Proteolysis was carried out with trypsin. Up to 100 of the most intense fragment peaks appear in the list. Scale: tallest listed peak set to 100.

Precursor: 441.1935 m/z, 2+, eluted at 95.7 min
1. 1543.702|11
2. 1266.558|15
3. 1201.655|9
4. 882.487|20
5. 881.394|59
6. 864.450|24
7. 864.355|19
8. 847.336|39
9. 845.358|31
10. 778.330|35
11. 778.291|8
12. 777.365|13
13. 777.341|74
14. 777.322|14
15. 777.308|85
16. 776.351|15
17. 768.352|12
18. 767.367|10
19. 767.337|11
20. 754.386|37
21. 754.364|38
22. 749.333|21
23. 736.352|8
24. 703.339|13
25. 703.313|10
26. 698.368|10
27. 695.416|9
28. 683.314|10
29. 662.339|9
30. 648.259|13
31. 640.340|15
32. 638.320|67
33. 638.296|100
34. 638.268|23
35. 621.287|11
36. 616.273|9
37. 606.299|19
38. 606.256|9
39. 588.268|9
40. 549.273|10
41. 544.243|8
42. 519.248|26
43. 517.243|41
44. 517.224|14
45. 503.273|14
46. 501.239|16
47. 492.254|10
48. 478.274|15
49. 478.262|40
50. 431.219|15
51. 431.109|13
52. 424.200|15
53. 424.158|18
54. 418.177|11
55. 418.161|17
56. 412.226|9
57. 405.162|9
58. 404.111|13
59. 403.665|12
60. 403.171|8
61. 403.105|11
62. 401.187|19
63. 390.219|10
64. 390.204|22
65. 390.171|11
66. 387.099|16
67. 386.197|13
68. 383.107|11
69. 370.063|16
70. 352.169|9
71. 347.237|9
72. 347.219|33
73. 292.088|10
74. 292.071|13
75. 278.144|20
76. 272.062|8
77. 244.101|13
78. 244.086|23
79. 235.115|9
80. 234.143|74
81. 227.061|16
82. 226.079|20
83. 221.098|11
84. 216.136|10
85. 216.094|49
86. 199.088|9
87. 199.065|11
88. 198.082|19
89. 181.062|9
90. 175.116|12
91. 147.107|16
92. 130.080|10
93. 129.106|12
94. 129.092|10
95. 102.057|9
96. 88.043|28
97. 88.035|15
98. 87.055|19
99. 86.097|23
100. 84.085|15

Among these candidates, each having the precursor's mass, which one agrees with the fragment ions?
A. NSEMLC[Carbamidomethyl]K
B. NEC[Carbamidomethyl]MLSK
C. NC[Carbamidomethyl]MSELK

B, namely NEC[Carbamidomethyl]MLSK. The b and y ions that match come to 1 for A, 3 for B and 1 for C.

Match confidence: 95%
Identified fragments:
86.097 → immonium L/I
87.055 → a1
216.094 → a2
216.136 → y2-H2O
226.079 → b2-H2O
234.143 → y2
387.099 → b3-NH3
478.262 → y4
638.296 → y5
749.333 → y6-H2O
767.337 → y6